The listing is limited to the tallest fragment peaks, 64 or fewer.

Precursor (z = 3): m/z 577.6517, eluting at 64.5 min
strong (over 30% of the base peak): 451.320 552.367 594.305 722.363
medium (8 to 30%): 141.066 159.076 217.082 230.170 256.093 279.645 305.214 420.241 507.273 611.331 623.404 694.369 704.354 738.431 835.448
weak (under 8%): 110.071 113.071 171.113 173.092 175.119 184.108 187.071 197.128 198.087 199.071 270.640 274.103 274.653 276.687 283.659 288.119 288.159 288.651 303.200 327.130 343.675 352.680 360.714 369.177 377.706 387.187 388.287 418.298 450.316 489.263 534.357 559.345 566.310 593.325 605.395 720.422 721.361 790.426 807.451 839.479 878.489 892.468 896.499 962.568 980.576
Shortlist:
  [TMTpro]-DSSQLGTDATK[TMTpro]	99%
Modified residues: a TMTpro tag on the N-terminus and a TMTpro tag on K11; Elemental formula: C60[13C]14H125N15[15N]4O27; Monoisotopic mass: 1729.9343 Da; Share of listed intensity explained: 75%; From protein: Band 4.1-like protein 2 (EPB41L2, O43491); Residues: 14-24; Protein's organism: Homo sapiens; Neutral mass: 1729.933 Da; Order taken from the database: none
Labelled peaks:
ion	m/z
b4+	722.363
y1+	451.320
y2+	552.367
b3+	594.305
y3+	623.404
b2+	507.273
a4+	694.369
b1+	420.241
y4+	738.431
whole tag	305.214
b5+	835.448
b4-H2O+	704.354
int GTD-H2O	256.093
int GT	159.076
int GT-H2O	141.066
int TD	217.082
a3+	566.310
y6-H2O+	878.489
b2-H2O+	489.263
b6+	892.468
int LG	171.113
y6+	896.499
y3-H2O+	605.395
y4-H2O+	720.422
a5+	807.451
int TD-H2O	199.071
y5+	839.479
int GTD	274.103
y2-H2O+	534.357
int TDA	288.119
int DA	187.071
int LGTD	387.187
y4-H2O++	360.714
y3-H2O++	303.200
y2++	276.687
int AT	173.092

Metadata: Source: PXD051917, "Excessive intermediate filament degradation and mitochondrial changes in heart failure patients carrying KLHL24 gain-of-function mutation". This one is from Homo sapiens. Enzyme: trypsin. These are HCD spectra acquired on Orbitrap Exploris 480.